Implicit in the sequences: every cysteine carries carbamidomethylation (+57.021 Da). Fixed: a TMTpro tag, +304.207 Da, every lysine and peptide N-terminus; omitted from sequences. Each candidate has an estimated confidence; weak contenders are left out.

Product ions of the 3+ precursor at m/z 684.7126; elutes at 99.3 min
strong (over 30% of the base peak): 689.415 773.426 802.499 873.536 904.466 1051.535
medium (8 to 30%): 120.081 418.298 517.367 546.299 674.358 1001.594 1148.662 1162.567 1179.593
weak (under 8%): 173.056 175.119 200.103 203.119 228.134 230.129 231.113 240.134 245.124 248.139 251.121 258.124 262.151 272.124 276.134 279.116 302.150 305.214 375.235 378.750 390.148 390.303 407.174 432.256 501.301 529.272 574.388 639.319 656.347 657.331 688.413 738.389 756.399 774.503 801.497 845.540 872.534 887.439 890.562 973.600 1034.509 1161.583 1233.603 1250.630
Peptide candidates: {"IVGDLAQFMVQNGLSR": "secure"}
From protein: Pyruvate carboxylase, mitochondrial (Pc, P52873)
Organism: Rattus norvegicus
Ion assignments: {"imm F": 120.08, "int GD": 173.06, "y1": 175.12, "int AQ": 200.10, "int VQ": 228.13, "y2-NH3": 245.12, "int QF-CO": 248.14, "int FM-CO": 251.12, "y2": 262.15, "int VGD": 272.12, "int QF": 276.13, "int FM": 279.12, "cleaved tag": 305.21, "y3": 375.24, "a1": 390.30, "int QFM": 407.17, "b1": 418.30, "y4": 432.26, "b2": 517.37, "y5-NH3": 529.27, "y5": 546.30, "b3": 574.39, "y6-H2O": 656.35, "y6-NH3": 657.33, "y6": 674.36, "b4": 689.42, "y7-NH3": 756.40, "y7": 773.43, "a5": 774.50, "b5": 802.50, "a6": 845.54, "b6": 873.54, "y8-NH3": 887.44, "y8": 904.47, "a7": 973.60, "b7": 1001.59, "y9-NH3": 1034.51, "y9": 1051.54, "b8": 1148.66, "y10-H2O": 1161.58, "y10-NH3": 1162.57, "y10": 1179.59, "y11-NH3": 1233.60, "y11": 1250.63}

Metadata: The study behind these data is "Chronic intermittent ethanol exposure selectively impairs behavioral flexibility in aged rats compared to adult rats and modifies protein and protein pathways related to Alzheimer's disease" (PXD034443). The sample was prepared from Rattus norvegicus. Conditions of this sample: material: hippocampus; time: young adult (8 weeks old at start); tmt mix: ethanol gavage and water gavage rats; fraction: 20. Cleaved with trypsin. The peptides were measured on Q Exactive HF.